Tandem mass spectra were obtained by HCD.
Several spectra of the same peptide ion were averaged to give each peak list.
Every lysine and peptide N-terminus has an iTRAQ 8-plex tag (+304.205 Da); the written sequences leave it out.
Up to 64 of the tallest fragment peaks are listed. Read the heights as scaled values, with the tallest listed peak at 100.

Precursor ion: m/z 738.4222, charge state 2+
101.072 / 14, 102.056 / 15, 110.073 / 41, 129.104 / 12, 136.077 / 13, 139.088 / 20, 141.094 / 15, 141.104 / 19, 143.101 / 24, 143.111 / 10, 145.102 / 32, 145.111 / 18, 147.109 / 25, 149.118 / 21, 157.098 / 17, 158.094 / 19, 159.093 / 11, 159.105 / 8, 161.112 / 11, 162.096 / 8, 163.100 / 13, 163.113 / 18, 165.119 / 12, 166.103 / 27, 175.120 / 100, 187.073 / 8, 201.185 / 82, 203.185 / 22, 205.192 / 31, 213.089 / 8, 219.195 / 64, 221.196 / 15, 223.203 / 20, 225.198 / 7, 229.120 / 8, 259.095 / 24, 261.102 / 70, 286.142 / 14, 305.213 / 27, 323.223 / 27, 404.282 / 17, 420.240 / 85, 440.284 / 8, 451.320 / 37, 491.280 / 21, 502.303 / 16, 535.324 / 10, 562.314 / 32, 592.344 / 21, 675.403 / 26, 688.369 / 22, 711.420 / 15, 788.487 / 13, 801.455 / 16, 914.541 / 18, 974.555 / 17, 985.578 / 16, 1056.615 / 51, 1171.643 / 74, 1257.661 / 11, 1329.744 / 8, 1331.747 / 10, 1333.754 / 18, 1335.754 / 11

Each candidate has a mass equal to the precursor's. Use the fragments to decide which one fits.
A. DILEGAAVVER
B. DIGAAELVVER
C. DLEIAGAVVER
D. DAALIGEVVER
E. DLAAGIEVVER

Answer: D, DAALIGEVVER.

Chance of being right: 99%
Labelled peaks: {"E immonium": 102.06, "y1-17": 158.09, "y1": 175.12, "internal GEV": 286.14, "cleaved tag": 305.21, "b1": 420.24, "b2": 491.28, "y4": 502.30, "b3": 562.31, "b4": 675.40, "y6": 688.37, "b5": 788.49, "y7": 801.46, "y8": 914.54, "b7": 974.56, "y9": 985.58, "y10": 1056.62}